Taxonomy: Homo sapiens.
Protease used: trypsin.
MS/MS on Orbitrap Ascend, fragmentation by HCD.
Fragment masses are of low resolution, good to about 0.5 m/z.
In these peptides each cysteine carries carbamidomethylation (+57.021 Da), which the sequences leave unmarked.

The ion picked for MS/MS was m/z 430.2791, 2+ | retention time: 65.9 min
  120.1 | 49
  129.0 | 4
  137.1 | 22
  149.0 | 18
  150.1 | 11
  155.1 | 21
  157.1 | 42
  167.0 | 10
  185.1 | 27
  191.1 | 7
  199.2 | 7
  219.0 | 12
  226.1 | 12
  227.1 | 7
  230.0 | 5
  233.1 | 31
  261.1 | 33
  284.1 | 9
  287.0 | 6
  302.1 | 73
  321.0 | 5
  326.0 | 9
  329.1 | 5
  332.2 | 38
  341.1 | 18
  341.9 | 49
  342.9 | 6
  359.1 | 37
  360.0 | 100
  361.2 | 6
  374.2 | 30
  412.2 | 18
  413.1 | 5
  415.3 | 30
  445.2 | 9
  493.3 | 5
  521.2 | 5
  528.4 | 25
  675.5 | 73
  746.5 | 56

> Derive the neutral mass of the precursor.
The neutral mass is 858.544 Da, from (m/z − 1.00728) × 2.

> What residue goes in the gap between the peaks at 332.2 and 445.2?
For a gap of 113.0, the match is leucine or isoleucine (L/I), with residue mass 113.1.

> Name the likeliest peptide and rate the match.
LAFLLFK[+8.0142] (confidence 0.99)

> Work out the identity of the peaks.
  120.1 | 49 imm F
  129.0 | 4 none
  137.1 | 22 y1-H2O
  149.0 | 18 none
  150.1 | 11 none
  155.1 | 21 y1
  157.1 | 42 a2
  167.0 | 10 b2-H2O
  185.1 | 27 b2
  191.1 | 7 none
  199.2 | 7 none
  219.0 | 12 none
  226.1 | 12 none
  227.1 | 7 none
  230.0 | 5 none
  233.1 | 31 none
  261.1 | 33 none
  284.1 | 9 y2-H2O
  287.0 | 6 none
  302.1 | 73 y2
  321.0 | 5 none
  326.0 | 9 none
  329.1 | 5 none
  332.2 | 38 b3
  341.1 | 18 none
  341.9 | 49 none
  342.9 | 6 none
  359.1 | 37 none
  360.0 | 100 none
  361.2 | 6 none
  374.2 | 30 none
  412.2 | 18 none
  413.1 | 5 none
  415.3 | 30 y3
  445.2 | 9 b4
  493.3 | 5 none
  521.2 | 5 none
  528.4 | 25 y4
  675.5 | 73 y5
  746.5 | 56 y6

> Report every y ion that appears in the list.
y1, y2, y3, y4, y5 and y6.

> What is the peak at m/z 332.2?
It is b3 at m/z 332.2: the first 3 residues (LAF), charge 1+.

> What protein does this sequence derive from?
Large ribosomal subunit protein mL38 (MRPL38, Q96DV4), residues 268 to 274.